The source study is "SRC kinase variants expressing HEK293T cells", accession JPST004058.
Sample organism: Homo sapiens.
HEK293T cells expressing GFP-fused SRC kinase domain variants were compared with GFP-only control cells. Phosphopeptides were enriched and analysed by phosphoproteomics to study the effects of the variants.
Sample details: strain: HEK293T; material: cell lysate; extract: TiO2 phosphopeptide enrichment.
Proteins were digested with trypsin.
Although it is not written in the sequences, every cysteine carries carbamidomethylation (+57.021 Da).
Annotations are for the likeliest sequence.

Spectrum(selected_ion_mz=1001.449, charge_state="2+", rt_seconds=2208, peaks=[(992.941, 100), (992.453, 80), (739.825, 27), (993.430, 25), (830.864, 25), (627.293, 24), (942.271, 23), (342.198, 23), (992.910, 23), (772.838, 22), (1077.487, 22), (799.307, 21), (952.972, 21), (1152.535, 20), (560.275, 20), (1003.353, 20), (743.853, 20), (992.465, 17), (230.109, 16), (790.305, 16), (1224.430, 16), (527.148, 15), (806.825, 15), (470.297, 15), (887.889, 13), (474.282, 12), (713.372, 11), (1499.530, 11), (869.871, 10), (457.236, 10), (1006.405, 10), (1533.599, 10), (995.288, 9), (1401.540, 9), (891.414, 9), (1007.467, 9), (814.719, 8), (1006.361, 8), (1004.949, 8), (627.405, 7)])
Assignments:
627.29 y5+
891.41 y7+
1077.49 y8+
830.86 y12++
342.20 b3+
470.30 b4+
992.45 precursor-H2O++
992.94 precursor-NH3++
ID: EVIKPY[Phospho]DWTYTTDYK
Estimated confidence: 90%
Bond coverage: 5 of 14
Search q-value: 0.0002
Protein's organism: Homo sapiens
Precursor neutral mass: 2000.883 Da
Residues the ladder does not order: E1-I3, P5-D7, T9-Y10, T11-K15